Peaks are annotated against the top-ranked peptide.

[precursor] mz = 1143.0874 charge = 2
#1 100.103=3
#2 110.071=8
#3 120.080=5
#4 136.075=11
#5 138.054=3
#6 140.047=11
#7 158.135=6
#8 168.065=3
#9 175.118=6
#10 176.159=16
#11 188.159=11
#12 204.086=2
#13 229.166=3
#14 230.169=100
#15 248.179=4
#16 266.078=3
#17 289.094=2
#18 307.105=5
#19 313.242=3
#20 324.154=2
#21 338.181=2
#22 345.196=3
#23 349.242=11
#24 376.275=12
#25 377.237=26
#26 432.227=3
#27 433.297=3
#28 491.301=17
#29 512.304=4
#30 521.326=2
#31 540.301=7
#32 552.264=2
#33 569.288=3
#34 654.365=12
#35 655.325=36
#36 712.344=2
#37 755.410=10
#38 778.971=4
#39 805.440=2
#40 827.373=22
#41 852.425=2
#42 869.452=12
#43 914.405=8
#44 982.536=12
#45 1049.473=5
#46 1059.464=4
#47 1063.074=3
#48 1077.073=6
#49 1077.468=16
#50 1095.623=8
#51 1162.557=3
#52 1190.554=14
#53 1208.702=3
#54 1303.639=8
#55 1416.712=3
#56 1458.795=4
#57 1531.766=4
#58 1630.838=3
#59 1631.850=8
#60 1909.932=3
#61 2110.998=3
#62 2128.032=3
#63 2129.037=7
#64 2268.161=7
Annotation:
120.08	Imm-F
136.08	Imm-Y
230.17	cleaved tag
349.24	a1
377.24	b1
491.30	y2
512.30	a2
521.33	internal-YK[TMT6plex]
540.30	b2
654.37	y3
655.33	b3
712.34	b4
755.41	y4
827.37	b5
852.43	y5-NH3
869.45	y5
914.41	b6
982.54	y6
1049.47	a7
1059.46	b7-H2O
1077.47	b7
1095.62	y7
1162.56	a8
1190.55	b8
1208.70	y8
1303.64	b9
1416.71	b10
1458.80	y10
1630.84	y12
Top hit: [TMT6plex]-FYDGDSYIILNTYK[TMT6plex]D
Conf.: 0.99
Modifications: a TMT 6/10/11-plex tag on the N-terminus and a TMT 6/10/11-plex tag on K14 | Formula: C101[13C]8H159N19[15N]2O32 | Precursor mass error: -2.9 ppm | Bonds covered: 13 of 14 | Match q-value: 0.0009 | Observed mass: 2284.160 Da

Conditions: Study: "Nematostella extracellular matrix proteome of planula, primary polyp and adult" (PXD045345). Sample from Nematostella vectensis. The sample: material: decellularized mesoglea (extracellular matrix). The proteins underwent trypsin digestion. The peptides were measured on Q Exactive.